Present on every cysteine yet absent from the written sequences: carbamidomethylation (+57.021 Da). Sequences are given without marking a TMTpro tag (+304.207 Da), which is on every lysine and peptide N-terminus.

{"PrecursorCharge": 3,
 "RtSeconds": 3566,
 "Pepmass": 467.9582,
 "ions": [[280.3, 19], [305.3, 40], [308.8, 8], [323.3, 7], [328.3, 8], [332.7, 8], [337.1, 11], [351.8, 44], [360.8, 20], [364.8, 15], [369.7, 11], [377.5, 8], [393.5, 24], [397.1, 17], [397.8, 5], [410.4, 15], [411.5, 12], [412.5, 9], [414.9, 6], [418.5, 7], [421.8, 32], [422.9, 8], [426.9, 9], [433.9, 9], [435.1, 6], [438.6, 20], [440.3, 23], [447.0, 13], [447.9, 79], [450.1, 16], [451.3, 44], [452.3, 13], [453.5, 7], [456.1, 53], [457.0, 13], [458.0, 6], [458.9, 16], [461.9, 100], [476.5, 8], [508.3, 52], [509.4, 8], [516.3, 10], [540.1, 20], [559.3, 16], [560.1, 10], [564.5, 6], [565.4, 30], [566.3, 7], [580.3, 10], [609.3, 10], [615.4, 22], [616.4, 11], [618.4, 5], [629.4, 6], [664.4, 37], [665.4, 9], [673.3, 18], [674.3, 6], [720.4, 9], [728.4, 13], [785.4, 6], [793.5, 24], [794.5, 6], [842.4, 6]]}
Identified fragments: y1 +K 451.3, y2 +G 508.3, y3 +T 609.3, y3^2+ 305.3, y4^2+ +E 369.7, b2 +LF 565.4, b3 +V 664.4, b4 +E 793.5, b5^2+ +T 447.9, b6^2+ +G 476.5, parent-H2O^3+ 461.9, y1 isotope 452.3, y2 isotope 509.4, b2 isotope 566.3, b3 isotope 665.4, b4 isotope 794.5
Call: LFVETGK
Conf.: 99%
Modified residues: only the fixed ones
Elemental formula: C53[13C]14H110N10[15N]4O17
Theoretical neutral mass: 1400.8524 Da
Precursor error: +0.2 ppm
Intensity explained: 42%
Bonds covered: 5 of 6
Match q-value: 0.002
From protein: Small ribosomal subunit protein mS23 (MRPS23, Q9Y3D9)
Location: 117-123
Neutral mass: 1400.853 Da
Residues the ladder does not order: L1-F2

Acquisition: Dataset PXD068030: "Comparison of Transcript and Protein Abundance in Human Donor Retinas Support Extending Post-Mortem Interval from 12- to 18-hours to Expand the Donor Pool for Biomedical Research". Species sampled: Homo sapiens. The study tested whether extending the post-mortem interval from 12 to 18 hours changes transcript and protein abundance in human donor retinas. Paired eyes from 7 donors were used: the right eye retina was preserved at 12 hours and the left eye at 18 hours. Proteins were measured by TMTpro 16-plex quantitative proteomics, with all samples in one multiplex split into high-pH fractions. Conditions of this sample: material: retina (macular punch inferior to fovea); mixed in multiplex: post-mortem interval 12 h and 18 h, 7 donors; fraction: high pH fraction 32% acetonitrile. The protease here was trypsin. The instrument was Orbitrap Eclipse, and the fragmentation method was CID. The fragment scans are low resolution (about ±0.5 m/z).